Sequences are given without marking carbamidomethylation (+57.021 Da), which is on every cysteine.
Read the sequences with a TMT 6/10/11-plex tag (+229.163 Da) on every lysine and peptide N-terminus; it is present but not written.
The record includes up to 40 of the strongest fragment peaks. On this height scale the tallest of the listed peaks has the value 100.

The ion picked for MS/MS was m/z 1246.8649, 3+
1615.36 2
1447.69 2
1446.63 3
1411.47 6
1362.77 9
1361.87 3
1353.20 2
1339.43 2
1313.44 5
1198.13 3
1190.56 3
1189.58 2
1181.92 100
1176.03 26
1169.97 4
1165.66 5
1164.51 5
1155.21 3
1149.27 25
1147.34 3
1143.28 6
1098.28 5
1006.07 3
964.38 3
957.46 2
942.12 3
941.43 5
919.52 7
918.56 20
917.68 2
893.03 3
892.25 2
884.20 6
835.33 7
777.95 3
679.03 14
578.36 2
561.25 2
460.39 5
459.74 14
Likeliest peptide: ALFKPPEDS(+79.97)QDDES(+79.97)DS(+79.97)DAEEEQTTK [90%]
Modified residues: phosphorylation on S9, phosphorylation on S14 and phosphorylation on S16
Monoisotopic mass: 3737.5768 Da
Error: -1.0 ppm
Bond coverage: 10 of 24
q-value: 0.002
Precursor neutral mass: 3737.573 Da
What each peak is:
578.36 → y3
835.33 → y5
964.38 → y6
1164.51 → y8
1446.63 → y10
1362.77 → y20^2+
918.56 → b4
459.74 → b4^2+
679.03 → b8^2+
941.43 → b12^2+
1006.07 → b13^2+
1313.44 → y20-H3PO4^2+
1361.87 → y21-H3PO4^2+
1098.28 → b15-H3PO4^2+
1181.92 → b16-H3PO4^2+
919.52 → b4 M+1
1165.66 → y8 M+1
1447.69 → y10 M+1

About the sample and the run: Sample source (organism): Homo sapiens. Sample conditions: strain: HEK293T; material: cells; extract: phosphopeptide enrichment (Fe-NTA); fraction: 5. The enzyme used for digestion was trypsin. Acquisition details: instrument Orbitrap Fusion Lumos, fragmentation CID. The fragment scans are low resolution (about ±0.5 m/z).